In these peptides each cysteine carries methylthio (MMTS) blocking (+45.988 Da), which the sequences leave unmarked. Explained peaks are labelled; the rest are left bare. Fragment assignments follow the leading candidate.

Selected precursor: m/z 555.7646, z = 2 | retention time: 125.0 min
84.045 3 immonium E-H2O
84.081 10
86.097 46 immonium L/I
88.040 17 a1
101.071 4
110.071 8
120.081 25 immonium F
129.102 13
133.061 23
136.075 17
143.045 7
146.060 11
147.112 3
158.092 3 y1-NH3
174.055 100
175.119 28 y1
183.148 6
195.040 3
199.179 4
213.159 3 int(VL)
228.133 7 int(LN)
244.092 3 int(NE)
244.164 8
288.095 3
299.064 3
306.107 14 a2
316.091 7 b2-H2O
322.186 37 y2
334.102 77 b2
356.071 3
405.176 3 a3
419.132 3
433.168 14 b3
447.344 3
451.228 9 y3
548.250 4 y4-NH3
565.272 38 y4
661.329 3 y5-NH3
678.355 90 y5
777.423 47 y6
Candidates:
#1 DW[+31.9898]VLNEFR [probable, 90%]
Calculated mass: 1109.5142 Da
Precursor mass error: +0.4 ppm
Protein match: Probable ATP-dependent RNA helicase DDX17 (DDX17, Q92841)
Neutral mass: 1109.515 Da
Residues whose order the peaks leave open: D1-W2

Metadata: Sample source (organism): Homo sapiens. Conditions of this sample: strain: HEK293T; material: cells (anti-FLAG immunoprecipitate); time: 48 h after transfection. Proteins were cut into peptides with trypsin. Run on Q Exactive, fragmented with HCD.